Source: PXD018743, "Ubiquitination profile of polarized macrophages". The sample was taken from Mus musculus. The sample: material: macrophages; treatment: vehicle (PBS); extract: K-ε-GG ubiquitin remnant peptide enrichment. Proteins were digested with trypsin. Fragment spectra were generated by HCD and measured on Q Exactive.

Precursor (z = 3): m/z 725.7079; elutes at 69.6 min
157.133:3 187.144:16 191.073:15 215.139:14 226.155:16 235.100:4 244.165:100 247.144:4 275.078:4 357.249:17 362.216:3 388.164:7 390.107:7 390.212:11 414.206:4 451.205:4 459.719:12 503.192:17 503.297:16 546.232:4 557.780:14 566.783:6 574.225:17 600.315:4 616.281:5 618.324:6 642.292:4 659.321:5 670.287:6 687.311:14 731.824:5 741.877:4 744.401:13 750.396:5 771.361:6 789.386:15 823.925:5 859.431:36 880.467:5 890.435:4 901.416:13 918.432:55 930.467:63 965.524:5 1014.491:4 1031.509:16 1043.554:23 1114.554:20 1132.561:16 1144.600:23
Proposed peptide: K(gg)FLDGNELTLADC(cam)NLLPK - very strong, 99%
PTMs: a diglycine remnant of ubiquitin on K1 and carbamidomethylation on C13 | Chemical formula: C95H155N25O31S | Monoisotopic mass: 2174.1042 Da | Mass error: -1.0 ppm | Share of listed intensity explained: 82% | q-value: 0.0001
Annotation:
157.133 3 ?
187.144 16 internal LT-CO
191.073 15 ?
215.139 14 internal LT
226.155 16 y2-H2O
235.100 4 ?
244.165 100 y2
247.144 4 ?
275.078 4 internal C(cam)N
357.249 17 y3
362.216 3 a2
388.164 7 internal C(cam)NL
390.107 7 internal DC(cam)N
390.212 11 b2
414.206 4 ?
451.205 4 b7-NH3²⁺
459.719 12 b7²⁺
503.192 17 internal DC(cam)NL
503.297 16 b3
546.232 4 ?
557.780 14 b9-H2O²⁺
566.783 6 b9²⁺
574.225 17 ?
600.315 4 b4-H2O
616.281 5 ?
618.324 6 b4
642.292 4 ?
659.321 5 ?
670.287 6 ?
687.311 14 ?
731.824 5 ?
741.877 4 y13-H2O²⁺
744.401 13 y6
750.396 5 ?
771.361 6 ?
789.386 15 b6
823.925 5 ?
859.431 36 y7
880.467 5 ?
890.435 4 a7
901.416 13 ?
918.432 55 b7
930.467 63 y8
965.524 5 ?
1014.491 4 b8-NH3
1031.509 16 b8
1043.554 23 y9
1114.554 20 b9-H2O
1132.561 16 b9
1144.600 23 y10